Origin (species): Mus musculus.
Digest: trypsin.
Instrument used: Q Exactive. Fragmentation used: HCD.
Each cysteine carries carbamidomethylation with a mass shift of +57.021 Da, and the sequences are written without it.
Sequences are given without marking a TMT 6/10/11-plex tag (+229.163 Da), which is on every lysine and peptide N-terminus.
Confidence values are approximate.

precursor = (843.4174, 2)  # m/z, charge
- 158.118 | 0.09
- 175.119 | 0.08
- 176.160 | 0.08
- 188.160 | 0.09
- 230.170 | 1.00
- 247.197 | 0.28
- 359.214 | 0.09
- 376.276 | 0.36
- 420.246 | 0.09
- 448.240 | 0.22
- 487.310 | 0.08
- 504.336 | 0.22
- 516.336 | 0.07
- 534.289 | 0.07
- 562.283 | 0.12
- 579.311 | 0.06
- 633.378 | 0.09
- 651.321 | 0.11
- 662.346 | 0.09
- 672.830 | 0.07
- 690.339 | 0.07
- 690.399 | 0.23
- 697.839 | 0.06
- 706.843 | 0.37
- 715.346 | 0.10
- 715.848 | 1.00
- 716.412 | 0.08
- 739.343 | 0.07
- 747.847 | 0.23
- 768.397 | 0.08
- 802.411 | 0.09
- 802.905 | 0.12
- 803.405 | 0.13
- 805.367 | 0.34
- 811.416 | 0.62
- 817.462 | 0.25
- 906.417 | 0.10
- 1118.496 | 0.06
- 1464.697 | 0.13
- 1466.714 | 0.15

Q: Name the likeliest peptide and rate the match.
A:
* W(+31.99)NQDTM(+15.99)EQK (prob. 90%)

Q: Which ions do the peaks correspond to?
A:
| m/z | ion |
|---|---|
| 376.276 | y1 |
| 504.336 | y2 |
| 633.378 | y3 |
| 448.240 | b1 |
| 562.283 | b2 |
| 690.339 | b3 |
| 805.367 | b4 |
| 906.417 | b5 |
| 487.310 | y2-NH3 |
| 716.412 | y4-CH4SO |
| 817.462 | y5-CH4SO |
| 1118.496 | b7-CH4SO |
| 420.246 | a1 |
| 534.289 | a2 |
| 662.346 | a3 |
| 811.416 | parent-CH4SO^2 |
| 230.170 | tag ion |

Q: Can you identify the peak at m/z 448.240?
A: The identity of the m/z 448.240 peak is b1: the first residue (W), charge 1+.

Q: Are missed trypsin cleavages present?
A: No site was missed.

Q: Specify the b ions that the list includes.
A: b1, b2, b3, b4 and b5.